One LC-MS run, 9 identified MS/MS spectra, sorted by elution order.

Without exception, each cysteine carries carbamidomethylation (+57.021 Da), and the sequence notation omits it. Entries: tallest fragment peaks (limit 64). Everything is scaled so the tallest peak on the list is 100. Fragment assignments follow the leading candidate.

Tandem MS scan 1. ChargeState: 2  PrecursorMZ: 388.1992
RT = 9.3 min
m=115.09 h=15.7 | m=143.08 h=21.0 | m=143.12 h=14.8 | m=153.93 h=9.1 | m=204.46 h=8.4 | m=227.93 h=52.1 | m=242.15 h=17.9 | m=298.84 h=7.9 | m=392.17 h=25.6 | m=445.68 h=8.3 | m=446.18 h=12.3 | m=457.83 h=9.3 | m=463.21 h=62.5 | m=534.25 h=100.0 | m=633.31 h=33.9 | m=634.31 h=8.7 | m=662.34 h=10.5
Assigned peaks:
y5	534.25
y4	463.21
y6	633.31
y3	392.17
b2	143.08
b3	242.15
a2	115.09
y4-NH3	446.18
Ranked matches: {"AAVAAGCR": "99%"}
Modifications: only the fixed ones | Monoisotopic mass: 774.3807 Da | Bonds covered: 4 of 7 | Observed mass: 774.384 Da

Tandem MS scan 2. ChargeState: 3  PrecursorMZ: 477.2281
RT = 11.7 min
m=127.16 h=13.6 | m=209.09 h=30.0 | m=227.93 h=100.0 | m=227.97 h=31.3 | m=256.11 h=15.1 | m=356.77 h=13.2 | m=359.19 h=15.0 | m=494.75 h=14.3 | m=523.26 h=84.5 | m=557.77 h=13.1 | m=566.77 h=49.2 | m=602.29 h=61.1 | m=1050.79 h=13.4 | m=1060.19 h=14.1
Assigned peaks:
y10++	523.26
y12++	602.29
y11++	566.77
b2-H2O	209.09
y6++	359.19
y9++	494.75
y11-H2O++	557.77
Ranked matches: {"EPASGAAEAEGERR": "90%"}
Modifications: none | Monoisotopic mass: 1428.6593 Da | Bonds covered: 5 of 13 | Observed mass: 1428.662 Da

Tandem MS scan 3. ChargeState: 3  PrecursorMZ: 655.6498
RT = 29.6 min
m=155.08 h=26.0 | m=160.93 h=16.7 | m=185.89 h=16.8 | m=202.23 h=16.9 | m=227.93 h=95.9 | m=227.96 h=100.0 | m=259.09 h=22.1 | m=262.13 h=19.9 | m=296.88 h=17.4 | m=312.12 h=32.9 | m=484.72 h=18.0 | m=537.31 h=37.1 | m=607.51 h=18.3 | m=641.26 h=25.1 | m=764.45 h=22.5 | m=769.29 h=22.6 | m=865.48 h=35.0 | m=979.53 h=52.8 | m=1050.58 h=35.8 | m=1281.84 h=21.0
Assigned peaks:
y8	979.53
y4	537.31
y9	1050.58
y7	865.48
b3-NH3	312.12
b7-H2O	769.29
y6	764.45
Ranked matches: {"QAEEAEEQANTNLSKFR": "90%"}
Modifications: none | Monoisotopic mass: 1963.9235 Da | Bonds covered: 5 of 16 | Observed mass: 1963.928 Da

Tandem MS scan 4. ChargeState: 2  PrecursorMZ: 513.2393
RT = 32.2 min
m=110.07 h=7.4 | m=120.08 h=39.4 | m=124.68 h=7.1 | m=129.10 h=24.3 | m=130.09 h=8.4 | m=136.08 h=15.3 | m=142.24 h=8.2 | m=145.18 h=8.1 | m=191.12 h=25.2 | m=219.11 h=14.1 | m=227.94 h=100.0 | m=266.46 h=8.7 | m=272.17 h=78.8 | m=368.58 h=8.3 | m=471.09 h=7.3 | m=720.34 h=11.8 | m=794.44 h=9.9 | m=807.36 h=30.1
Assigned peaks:
y2	272.17
immonium F	120.08
y7	807.36
a2	191.12
b2	219.11
y6	720.34
Ranked matches: {"AFSGFEDPR": "90%"}
Modifications: none | Monoisotopic mass: 1024.4614 Da | Bonds covered: 3 of 8 | Observed mass: 1024.464 Da

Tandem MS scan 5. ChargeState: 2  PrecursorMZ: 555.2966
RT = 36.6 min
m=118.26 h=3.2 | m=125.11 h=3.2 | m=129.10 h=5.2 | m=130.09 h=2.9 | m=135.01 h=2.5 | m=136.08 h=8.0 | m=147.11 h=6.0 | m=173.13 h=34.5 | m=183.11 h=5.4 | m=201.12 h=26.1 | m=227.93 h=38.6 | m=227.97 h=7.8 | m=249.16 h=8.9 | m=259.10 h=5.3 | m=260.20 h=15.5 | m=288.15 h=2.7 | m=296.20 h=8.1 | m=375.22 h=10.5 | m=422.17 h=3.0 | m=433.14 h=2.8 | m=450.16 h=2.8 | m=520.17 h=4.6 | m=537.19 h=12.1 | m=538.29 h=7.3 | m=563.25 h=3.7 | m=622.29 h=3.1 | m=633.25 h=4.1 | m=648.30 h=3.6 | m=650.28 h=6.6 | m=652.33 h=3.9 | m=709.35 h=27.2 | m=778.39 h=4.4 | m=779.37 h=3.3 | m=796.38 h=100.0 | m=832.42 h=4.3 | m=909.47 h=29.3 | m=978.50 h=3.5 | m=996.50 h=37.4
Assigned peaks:
y7	796.38
y9	996.50
a2	173.13
y8	909.47
y6	709.35
b2	201.12
y2	260.20
y3	375.22
b3-H2O	296.20
immonium Y	136.08
y4	538.29
y1	147.11
b2-H2O	183.11
internal SGN	259.10
y1-H2O	129.10
y5	652.33
internal SGNY	422.17
y1-NH3	130.09
internal GNYD	450.16
internal SIS	288.15
Ranked matches: {"LSISGNYDLK": "99%"}
Modifications: none | Monoisotopic mass: 1108.5764 Da | Bonds covered: 9 of 9 | Observed mass: 1108.579 Da

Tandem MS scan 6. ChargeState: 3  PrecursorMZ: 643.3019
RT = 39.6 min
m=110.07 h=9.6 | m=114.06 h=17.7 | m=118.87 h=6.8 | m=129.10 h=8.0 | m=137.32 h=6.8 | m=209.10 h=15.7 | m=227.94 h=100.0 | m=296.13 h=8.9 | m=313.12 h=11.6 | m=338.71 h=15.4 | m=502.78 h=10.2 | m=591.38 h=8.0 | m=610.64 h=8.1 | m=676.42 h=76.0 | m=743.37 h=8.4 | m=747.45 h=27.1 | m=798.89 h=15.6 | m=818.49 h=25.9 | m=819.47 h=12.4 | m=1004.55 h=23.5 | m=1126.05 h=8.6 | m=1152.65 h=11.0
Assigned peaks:
y5	676.42
y6	747.45
y7	818.49
y9	1004.55
b1	114.06
y5++	338.71
y9++	502.78
y1-H2O	129.10
Ranked matches: {"(ac)-ADSQM(ox)ADFGEAAPYLRK": "90%"}
Modifications: acetylation on the N-terminus and oxidation on M5 | Monoisotopic mass: 1926.8782 Da | Bonds covered: 5 of 16 | Observed mass: 1926.884 Da

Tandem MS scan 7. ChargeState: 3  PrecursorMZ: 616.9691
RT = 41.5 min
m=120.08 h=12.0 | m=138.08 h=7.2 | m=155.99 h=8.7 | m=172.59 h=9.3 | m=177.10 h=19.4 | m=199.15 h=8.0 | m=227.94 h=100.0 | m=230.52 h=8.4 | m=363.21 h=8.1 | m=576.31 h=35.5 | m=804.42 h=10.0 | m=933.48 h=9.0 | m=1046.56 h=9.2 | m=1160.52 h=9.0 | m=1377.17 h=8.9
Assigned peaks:
y5	576.31
a2	177.10
immonium F	120.08
y7	804.42
y9	1046.56
y8	933.48
b10	1160.52
Ranked matches: {"GFM(ox)QSHVLEDLSQSVR": "90%"}
Modifications: oxidation on M3 | Monoisotopic mass: 1847.8836 Da | Bonds covered: 5 of 15 | Observed mass: 1847.885 Da

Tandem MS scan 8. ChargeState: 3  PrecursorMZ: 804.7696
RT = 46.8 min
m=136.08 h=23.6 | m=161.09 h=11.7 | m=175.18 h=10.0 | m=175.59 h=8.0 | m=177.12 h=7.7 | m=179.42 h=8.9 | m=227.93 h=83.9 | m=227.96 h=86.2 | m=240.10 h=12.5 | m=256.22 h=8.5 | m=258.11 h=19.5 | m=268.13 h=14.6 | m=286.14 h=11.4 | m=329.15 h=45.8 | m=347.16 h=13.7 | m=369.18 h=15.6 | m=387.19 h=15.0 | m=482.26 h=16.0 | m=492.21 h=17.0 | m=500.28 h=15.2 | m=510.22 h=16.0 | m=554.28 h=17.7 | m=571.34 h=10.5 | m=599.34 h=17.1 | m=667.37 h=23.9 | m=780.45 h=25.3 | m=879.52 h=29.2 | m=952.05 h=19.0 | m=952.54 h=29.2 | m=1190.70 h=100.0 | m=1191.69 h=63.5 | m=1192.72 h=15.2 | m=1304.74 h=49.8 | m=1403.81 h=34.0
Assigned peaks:
y10	1190.70
y11	1304.74
b4-H2O	329.15
y12	1403.81
y17++ isotope	952.54
y7	879.52
y6	780.45
y5	667.37
immonium Y	136.08
b3-H2O	258.11
y17++	952.05
y4	554.28
internal PSTTIV	599.34
b5-H2O	492.21
b5	510.22
internal PSTTI	500.28
internal PSTT	387.19
internal PST-H2O	268.13
b4	347.16
a2	161.09
internal PST	286.14
Ranked matches: {"TSSAYPSTTIVNPTIVLLQHNR": "90%"}
Modifications: none | Monoisotopic mass: 2411.2809 Da | Bonds covered: 9 of 21 | Observed mass: 2411.287 Da

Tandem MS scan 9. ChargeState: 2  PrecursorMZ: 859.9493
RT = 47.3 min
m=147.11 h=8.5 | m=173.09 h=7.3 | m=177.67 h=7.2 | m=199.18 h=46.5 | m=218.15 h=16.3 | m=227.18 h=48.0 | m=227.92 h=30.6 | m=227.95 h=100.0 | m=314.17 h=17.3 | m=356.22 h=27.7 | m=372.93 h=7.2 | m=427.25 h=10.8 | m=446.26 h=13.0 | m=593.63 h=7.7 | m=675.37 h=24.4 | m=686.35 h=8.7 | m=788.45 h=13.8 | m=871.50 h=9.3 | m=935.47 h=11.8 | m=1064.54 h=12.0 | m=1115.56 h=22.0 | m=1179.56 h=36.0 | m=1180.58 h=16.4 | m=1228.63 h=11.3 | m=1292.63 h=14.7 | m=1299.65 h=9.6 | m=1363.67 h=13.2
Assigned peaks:
b2	227.18
a2	199.18
y10	1179.56
b3	356.22
y6	675.37
y10-CH4SO	1115.56
internal LEA	314.17
y2	218.15
y11	1292.63
y7	788.45
y12	1363.67
y4	446.26
y9	1064.54
b4	427.25
y1	147.11
Ranked matches: {"LLEALDEM(ox)LTQDIAK": "99%"}
Modifications: oxidation on M8 | Monoisotopic mass: 1717.8808 Da | Bonds covered: 10 of 14 | Observed mass: 1717.884 Da

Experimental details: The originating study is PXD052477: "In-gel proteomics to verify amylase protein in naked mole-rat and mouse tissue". The study covers Mus musculus and Heterocephalus glaber. Sample details: extract: in-gel tryptic digest. enzyme=trypsin. These are HCD spectra acquired on Orbitrap Exploris 480.